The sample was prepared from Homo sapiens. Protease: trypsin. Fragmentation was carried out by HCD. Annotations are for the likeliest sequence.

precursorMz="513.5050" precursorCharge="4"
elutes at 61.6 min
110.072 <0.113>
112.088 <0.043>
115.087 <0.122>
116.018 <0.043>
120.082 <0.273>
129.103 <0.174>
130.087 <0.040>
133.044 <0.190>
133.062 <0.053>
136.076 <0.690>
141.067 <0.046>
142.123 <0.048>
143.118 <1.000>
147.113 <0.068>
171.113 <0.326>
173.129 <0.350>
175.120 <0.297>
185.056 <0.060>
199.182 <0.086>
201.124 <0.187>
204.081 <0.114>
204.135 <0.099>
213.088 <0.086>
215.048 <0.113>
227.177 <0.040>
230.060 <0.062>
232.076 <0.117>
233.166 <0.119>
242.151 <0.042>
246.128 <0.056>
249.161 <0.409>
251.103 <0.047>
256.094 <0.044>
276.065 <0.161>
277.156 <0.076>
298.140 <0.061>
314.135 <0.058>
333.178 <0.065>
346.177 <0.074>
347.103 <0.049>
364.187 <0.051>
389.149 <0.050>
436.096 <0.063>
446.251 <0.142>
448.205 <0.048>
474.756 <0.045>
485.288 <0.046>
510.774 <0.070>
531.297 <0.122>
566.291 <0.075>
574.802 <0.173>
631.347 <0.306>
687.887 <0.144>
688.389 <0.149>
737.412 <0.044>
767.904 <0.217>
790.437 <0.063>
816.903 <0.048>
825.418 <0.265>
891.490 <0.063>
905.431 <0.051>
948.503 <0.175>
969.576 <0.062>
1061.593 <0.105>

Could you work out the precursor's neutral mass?
2049.991 Da. Working: subtract the proton mass 1.00728 from the m/z, then multiply by 4.

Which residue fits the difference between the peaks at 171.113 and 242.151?
The two peaks differ by 71.038; this matches alanine (A), residue mass 71.037.

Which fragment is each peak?
110.07 imm. H, 112.09 imm. R-NH3, 120.08 imm. F, 133.04 imm. C(cam), 136.08 imm. Y, 143.12 a(2)+, 171.11 b(2)+, 175.12 y(1)+, 199.18 internal-LL-CO, 204.08 internal-AC[Carbamidomethyl]-CO, 227.18 internal-LL, 232.08 internal-AC[Carbamidomethyl], 242.15 b(3)+, 249.16 internal-YL-CO, 276.07 internal-C[Carbamidomethyl]D, 277.16 internal-YL, 347.10 internal-AC[Carbamidomethyl]D, 389.15 internal-DC[Carbamidomethyl]L, 436.10 internal-C[Carbamidomethyl]DC[Carbamidomethyl], 446.25 y(6)++, 510.77 y(7)++, 566.29 y(8)-NH3++, 574.80 y(8)++, 631.35 y(9)++, 687.89 y(10)++, 688.39 y(10)++ isotope, 737.41 y(5)-NH3+, 767.90 y(11)++, 816.90 y(12)-NH3++, 825.42 y(12)++, 891.49 y(6)+, 905.43 y(13)++

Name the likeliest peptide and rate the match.
AVAC[Carbamidomethyl]DC[Carbamidomethyl]LLQEHFYLRR [99%]

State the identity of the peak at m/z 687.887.
That's y(10)++ at m/z 687.887, in other words the last 10 residues (LLQEHFYLRR), charge 2+.

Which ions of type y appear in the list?
y1, y6, y7, y8, y9, y10, y11, y12 and y13.

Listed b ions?
b2 and b3.

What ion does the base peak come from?
At m/z 143.118 the ion is a(2)+, which denotes the first 2 residues (AV), charge 1+, minus CO.